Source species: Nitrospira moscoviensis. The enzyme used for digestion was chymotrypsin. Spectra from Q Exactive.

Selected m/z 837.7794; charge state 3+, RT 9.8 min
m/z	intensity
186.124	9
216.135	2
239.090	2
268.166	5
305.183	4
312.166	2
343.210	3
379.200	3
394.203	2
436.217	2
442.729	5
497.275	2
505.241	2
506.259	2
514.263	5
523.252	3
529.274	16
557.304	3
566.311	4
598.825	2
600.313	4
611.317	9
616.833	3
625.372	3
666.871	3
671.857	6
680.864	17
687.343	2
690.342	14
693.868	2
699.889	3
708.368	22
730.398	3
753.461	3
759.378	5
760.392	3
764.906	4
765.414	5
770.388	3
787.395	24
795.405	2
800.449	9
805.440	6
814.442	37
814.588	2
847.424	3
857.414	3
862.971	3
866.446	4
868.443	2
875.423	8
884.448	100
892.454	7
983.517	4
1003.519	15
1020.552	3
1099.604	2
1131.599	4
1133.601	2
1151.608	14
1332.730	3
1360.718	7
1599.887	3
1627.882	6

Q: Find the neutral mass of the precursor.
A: The calculation (m/z − 1.00728) × 3 returns 2510.316 Da.

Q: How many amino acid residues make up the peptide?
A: Peptide length = 27 residues.

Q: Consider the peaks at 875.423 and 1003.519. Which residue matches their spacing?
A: The observed gap, 128.096, agrees with the residue mass of lysine (K), 128.095.

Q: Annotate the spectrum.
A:
| m/z | ion |
|---|---|
| 186.124 | int GK |
| 216.135 | int SK |
| 268.166 | int PAV |
| 305.183 | y3 |
| 343.210 | b3 |
| 379.200 | int PPPS |
| 394.203 | y9^2+ |
| 436.217 | int PPPSG |
| 442.729 | y10^2+ |
| 506.259 | y6 |
| 514.263 | int PSGSGK |
| 523.252 | int PPPSGS |
| 529.274 | b5 |
| 557.304 | b11-H2O^2+ |
| 566.311 | b11^2+ |
| 600.313 | b6 |
| 616.833 | b12^2+ |
| 671.857 | b14-H2O^2+ |
| 680.864 | b14^2+ |
| 687.343 | b7 |
| 690.342 | y8 |
| 764.906 | b16^2+ |
| 765.414 | b16^2+ iso1 |
| 787.395 | y9 |
| 805.440 | b17-H2O^2+ |
| 814.442 | b17^2+ |
| 847.424 | a9 |
| 857.414 | b9-H2O |
| 862.971 | b18^2+ |
| 866.446 | y10-H2O |
| 875.423 | b9 |
| 884.448 | y10 |
| 983.517 | y11 |
| 1003.519 | b10 |
| 1133.601 | y13-H2O |
| 1151.608 | y13 |
| 1332.730 | a14 |
| 1360.718 | b14 |
| 1599.887 | a17 |
| 1627.882 | b17 |

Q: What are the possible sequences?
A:
* VSRADASTSKKTGAPAVPPPSGSGKSA, confident

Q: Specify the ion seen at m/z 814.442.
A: Identity of m/z 814.442: b17^2+ - the first 17 residues (VSRADASTSKKTGAPAV), charge 2+.

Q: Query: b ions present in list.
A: b3, b5, b6, b7, b9, b10, b11, b12, b14, b16, b17 and b18.